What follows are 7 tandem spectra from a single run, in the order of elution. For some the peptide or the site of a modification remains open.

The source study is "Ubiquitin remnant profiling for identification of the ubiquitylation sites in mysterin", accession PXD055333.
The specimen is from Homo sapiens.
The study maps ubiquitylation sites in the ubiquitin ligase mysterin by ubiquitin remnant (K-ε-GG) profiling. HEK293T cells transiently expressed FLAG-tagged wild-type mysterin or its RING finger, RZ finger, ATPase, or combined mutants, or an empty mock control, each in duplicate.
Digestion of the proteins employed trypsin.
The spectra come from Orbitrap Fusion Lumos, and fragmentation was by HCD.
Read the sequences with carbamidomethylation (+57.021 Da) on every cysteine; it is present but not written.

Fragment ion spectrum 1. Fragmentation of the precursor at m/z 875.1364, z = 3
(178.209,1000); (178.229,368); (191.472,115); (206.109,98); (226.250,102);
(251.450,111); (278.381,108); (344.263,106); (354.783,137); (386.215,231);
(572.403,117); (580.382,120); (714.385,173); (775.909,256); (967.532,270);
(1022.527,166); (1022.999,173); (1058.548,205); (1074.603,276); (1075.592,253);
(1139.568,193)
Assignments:
- y4, 386.215
- y8, 714.385
- y11, 967.532
- y13, 1139.568
- y22++, 1022.527
- b6, 580.382
- b12, 1074.603
Leading candidate: KGPLIAPGPDGAPAK(+114.04)GDGPVGLGTPGGR
Est. probability: 60%
Runners-up: none in contention
Measured neutral mass: 2622.387 Da

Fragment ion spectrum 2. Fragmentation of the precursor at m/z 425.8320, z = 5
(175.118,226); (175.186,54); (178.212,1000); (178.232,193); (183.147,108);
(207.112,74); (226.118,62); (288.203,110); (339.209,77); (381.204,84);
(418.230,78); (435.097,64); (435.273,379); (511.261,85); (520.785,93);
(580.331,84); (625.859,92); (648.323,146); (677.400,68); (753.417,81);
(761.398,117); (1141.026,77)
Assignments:
- y1, 175.118
- y2, 288.203
- y3, 435.273
- y4, 677.400
- y4++, 339.209
- b7, 761.398
- b7++, 381.204
- b10-H2O++, 520.785
- int PGA, 226.118
Leading candidate: IERPGAHPLSFADGK(+114.04)FLR
Est. probability: 90%
Runners-up: none in contention
Modified residues: a diglycine remnant of ubiquitin on K15
Precursor error: +0.4 ppm
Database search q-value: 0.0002
Measured neutral mass: 2124.124 Da

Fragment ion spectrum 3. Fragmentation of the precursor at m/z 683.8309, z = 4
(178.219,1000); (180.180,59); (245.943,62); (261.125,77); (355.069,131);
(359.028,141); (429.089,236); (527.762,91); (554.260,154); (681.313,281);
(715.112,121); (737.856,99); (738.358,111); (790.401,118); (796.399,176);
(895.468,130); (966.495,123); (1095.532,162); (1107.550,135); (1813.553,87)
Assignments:
- y4, 554.260
- y5, 796.399
- y6, 895.468
- y7, 966.495
- y8, 1095.532
- b13++, 681.313
- b14++, 737.856
- b14++ 13C, 738.358
Leading candidate: NLHDALSGHTSNNIYEAVK(+114.04)YSER
Est. probability: 90%
Runners-up: none in contention
Modified residues: a diglycine remnant of ubiquitin on K19
Precursor error: -0.2 ppm
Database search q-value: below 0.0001
Measured neutral mass: 2731.294 Da

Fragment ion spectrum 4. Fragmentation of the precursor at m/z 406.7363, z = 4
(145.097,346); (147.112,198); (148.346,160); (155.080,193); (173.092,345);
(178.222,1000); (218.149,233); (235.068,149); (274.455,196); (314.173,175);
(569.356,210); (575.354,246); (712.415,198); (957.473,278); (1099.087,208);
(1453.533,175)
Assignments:
- y1, 147.112
- y2, 218.149
- y5, 575.354
- y6, 712.415
- b2, 173.092
- b2-H2O, 155.080
- a2, 145.097
- int AEL, 314.173
Leading candidate: ATAAELLK(+114.04)HPFLAK
Est. probability: 90%
Runners-up: none in contention
Modified residues: a diglycine remnant of ubiquitin on K8
Precursor error: +1.0 ppm
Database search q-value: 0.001
Measured neutral mass: 1622.916 Da

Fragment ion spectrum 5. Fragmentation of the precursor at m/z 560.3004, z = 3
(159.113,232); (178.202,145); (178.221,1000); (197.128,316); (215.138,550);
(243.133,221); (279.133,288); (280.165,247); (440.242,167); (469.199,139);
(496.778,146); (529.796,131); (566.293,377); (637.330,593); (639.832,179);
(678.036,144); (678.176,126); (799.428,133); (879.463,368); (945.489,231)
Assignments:
- y4, 566.293
- y5, 637.330
- y6, 879.463
- y6++, 440.242
- y7++, 496.778
- b2, 243.133
- a2, 215.138
Leading candidate: EIIEAMLK(+114.04)AYQQK
Est. probability: 90%
Runners-up: none in contention
Modified residues: a diglycine remnant of ubiquitin on K8
Precursor error: +2.0 ppm
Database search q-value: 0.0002
Measured neutral mass: 1677.879 Da

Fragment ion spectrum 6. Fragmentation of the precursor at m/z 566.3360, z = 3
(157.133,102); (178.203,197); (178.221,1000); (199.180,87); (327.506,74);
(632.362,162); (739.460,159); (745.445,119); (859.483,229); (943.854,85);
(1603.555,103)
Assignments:
- y6, 632.362
- y7, 745.445
- y8, 859.483
- b7, 739.460
Leading candidate: GK(+114.04)LGLVGVNLTLDGVK
Est. probability: 90%
Runners-up: none in contention
Modified residues: a diglycine remnant of ubiquitin on K2
Precursor error: -1.3 ppm
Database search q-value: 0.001
Measured neutral mass: 1695.986 Da

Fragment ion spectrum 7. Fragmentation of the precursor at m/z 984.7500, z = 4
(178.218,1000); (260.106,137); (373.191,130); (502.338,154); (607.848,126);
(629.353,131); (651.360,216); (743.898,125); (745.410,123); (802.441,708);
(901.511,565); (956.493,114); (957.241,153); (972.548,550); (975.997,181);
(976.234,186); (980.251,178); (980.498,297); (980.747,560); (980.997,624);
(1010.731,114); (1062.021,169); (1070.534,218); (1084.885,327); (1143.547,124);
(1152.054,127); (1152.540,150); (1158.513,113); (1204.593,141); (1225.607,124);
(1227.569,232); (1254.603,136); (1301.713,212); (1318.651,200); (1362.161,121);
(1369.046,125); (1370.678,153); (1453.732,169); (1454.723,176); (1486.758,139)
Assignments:
- y4, 502.338
- y6, 745.410
- y7, 802.441
- y8, 901.511
- y9, 972.548
- y10++, 607.848
- y11, 1301.713
- y11++, 651.360
- y13++, 743.898
- y16++, 956.493
- b2, 260.106
- b3, 373.191
- b19++, 1070.534
- b20++, 1152.054
- b21++, 1225.607
- b33+++, 1254.603
- b13-NH3, 1453.732
- b19-NH3++, 1062.021
- b20-NH3++, 1143.547
- prec-H2O++++, 980.251
- prec-NH3++++, 980.498
- prec-NH3++++ 13C, 980.747
- prec-NH3++++ 13C2, 980.997
Leading candidate: QMLQGKPLADTMRPDTLQDYFGQSK(+114.04)AVGQDTLLR
Est. probability: 90%
Runners-up: none in contention
Modified residues: a diglycine remnant of ubiquitin on K25
Precursor error: +1.0 ppm
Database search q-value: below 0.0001
Measured neutral mass: 3934.971 Da